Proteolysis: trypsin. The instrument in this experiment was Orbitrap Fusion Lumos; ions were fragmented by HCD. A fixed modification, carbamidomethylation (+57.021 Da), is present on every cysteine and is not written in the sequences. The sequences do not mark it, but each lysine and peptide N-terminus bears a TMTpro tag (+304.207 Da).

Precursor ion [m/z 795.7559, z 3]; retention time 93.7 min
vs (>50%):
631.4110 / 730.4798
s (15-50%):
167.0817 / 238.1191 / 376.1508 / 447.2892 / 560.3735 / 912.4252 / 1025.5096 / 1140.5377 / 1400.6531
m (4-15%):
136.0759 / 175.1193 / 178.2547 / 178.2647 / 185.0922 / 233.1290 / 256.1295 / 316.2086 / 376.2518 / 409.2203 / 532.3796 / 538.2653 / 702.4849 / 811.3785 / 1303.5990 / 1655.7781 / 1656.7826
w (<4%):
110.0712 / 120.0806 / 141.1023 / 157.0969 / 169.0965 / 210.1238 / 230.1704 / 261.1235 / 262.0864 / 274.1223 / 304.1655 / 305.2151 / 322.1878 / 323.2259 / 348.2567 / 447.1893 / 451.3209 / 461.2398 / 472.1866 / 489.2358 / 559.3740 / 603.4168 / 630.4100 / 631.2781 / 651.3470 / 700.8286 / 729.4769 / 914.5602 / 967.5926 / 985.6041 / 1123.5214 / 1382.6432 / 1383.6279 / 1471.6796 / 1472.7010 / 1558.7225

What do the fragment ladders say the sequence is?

Precursor neutral mass is 2384.246 Da (m/z 795.7559, charge state 3+).

For the y series, read from the C-terminus and start from water plus a proton (19.018):
y1 175.1193: +156.1015 = R
y2 322.1878: +147.0685 = F
y3 409.2203: +87.0325 = S
y4 538.2653: +129.0450 = E
y5 651.3470: +113.0817 = L/I
y6 811.3785: +160.0315 = C(+57.02)
y7 912.4252: +101.0467 = T
y8 1025.5096: +113.0844 = L/I
y9 1140.5377: +115.0281 = D
y10 1303.5990: +163.0613 = Y
y11 1400.6531: +97.0541 = P
y12 1471.6796: +71.0265 = A
y13 1558.7225: +87.0429 = S
y14 1655.7781: +97.0556 = P
Difference between MH+ and the last y ion: 729.48 = a gap (residues unknown)

b series (read from the N-terminus; start 1.007, a proton):
b1 376.2518: +375.2445 = A with the terminal +304.21
b2 447.2892: +71.0374 = A
b3 560.3735: +113.0843 = L/I
b4 631.4110: +71.0375 = A
b5 730.4798: +99.0688 = V
b7 914.5602: +184.0804 = perhaps P + S (order unknown)
b8 985.6041: +71.0439 = A

It matches AAIAVPSAPYDITCLESFR, which is 2384.237 Da by calculation. The steps do not tell L from I, so the letters chosen there are not shown by the ladders.

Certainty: 0.99
Marked peaks:
- 120.08: imm F
- 136.08: imm Y
- 141.10: internal-AP-CO
- 157.10: internal-PS-CO
- 167.08: internal-PS-H2O
- 169.10: internal-AP
- 175.12: y(1)
- 185.09: internal-PS
- 238.12: internal-PSA-H2O
- 256.13: internal-PSA
- 261.12: y(4)-NH3^2
- 262.09: internal-TC
- 274.12: internal-CL
- 305.22: cleaved tag
- 322.19: y(2)
- 348.26: a(1)
- 376.15: internal-PYD
- 376.25: b(1)
- 409.22: y(3)
- 447.19: internal-APYD
- 447.29: b(2)
- 489.24: internal-PYDI
- 532.38: a(3)
- 538.27: y(4)
- 560.37: b(3)
- 603.42: a(4)
- 631.41: b(4)
- 651.35: y(5)
- 700.83: y(11)^2
- 702.48: a(5)
- 730.48: b(5)
- 811.38: y(6)
- 912.43: y(7)
- 914.56: b(7)
- 967.59: b(8)-H2O
- 985.60: b(8)
- 1025.51: y(8)
- 1140.54: y(9)
- 1303.60: y(10)
- 1382.64: y(11)-H2O
- 1383.63: y(11)-NH3
- 1400.65: y(11)
- 1471.68: y(12)
- 1558.72: y(13)
- 1655.78: y(14)
- 1656.78: y(14) M+1